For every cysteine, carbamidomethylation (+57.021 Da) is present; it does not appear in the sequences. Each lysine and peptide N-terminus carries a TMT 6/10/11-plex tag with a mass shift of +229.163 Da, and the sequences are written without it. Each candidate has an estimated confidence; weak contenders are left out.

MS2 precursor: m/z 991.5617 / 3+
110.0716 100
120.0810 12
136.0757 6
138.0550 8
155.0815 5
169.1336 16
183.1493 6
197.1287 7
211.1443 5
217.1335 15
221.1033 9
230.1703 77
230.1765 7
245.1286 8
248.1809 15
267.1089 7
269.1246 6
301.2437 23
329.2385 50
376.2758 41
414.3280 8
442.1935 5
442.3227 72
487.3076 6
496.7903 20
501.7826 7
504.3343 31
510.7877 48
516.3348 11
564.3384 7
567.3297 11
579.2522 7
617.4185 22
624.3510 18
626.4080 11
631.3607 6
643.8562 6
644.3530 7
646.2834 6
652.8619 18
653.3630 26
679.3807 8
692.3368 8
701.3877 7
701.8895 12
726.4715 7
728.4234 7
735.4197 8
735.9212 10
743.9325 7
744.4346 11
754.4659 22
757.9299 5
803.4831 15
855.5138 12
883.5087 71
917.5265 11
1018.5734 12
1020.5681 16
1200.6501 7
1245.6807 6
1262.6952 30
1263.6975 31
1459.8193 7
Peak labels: [(376.28, "y1+ +K"), (504.33, "y2+ +Q"), (617.42, "y3+ +I"), (803.48, "y5+ +GE"), (917.53, "y6+ +N"), (1018.57, "y7+ +T"), (1262.70, "y9+ +PF"), (329.24, "b1+ +V"), (442.32, "b2+ +I"), (626.41, "b4+ +PS"), (754.47, "b5+ +Q"), (883.51, "b6+ +E"), (1020.57, "b7+ +H"), (510.79, "b7++"), (567.33, "b8++ +L"), (624.35, "b9++ +N"), (652.86, "b10++ +G"), (701.39, "b11++ +P"), (757.93, "b12++ +L"), (487.31, "y2-NH3+"), (501.78, "b7-H2O++"), (643.86, "b10-H2O++"), (644.35, "b10-NH3++"), (301.24, "a1+"), (414.33, "a2+"), (726.47, "a5+"), (855.51, "a6+"), (155.08, "internal GP"), (169.13, "internal PV-CO"), (183.15, "internal IP-CO"), (197.13, "internal PV"), (211.14, "internal IP"), (217.13, "internal PF-CO"), (245.13, "internal PF"), (267.11, "internal EH"), (269.12, "internal NGP"), (442.19, "internal PSQE"), (579.25, "internal PSQEH"), (646.28, "internal PFTNGE"), (692.34, "internal PSQEHL"), (110.07, "immonium H"), (120.08, "immonium F"), (230.17, "cleaved tag"), (653.36, "b10++ iso1"), (1263.70, "y9+ iso1")]
Sequence: VIPSQEHLNGPLPVPFTNGEIQK, almost certain, 99%
Mods: only the fixed ones
Monoisotopic mass: 2971.6537 Da
Bond coverage: 18 of 22
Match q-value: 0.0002
Protein's organism: Homo sapiens

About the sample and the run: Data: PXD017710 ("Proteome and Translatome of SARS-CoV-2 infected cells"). The biological source of the sample is Homo sapiens. Sample details: run type: fraction series; material: cells; fraction: 6. Proteolysis was carried out with trypsin. Instrument used: Q Exactive HF. Fragmentation used: HCD.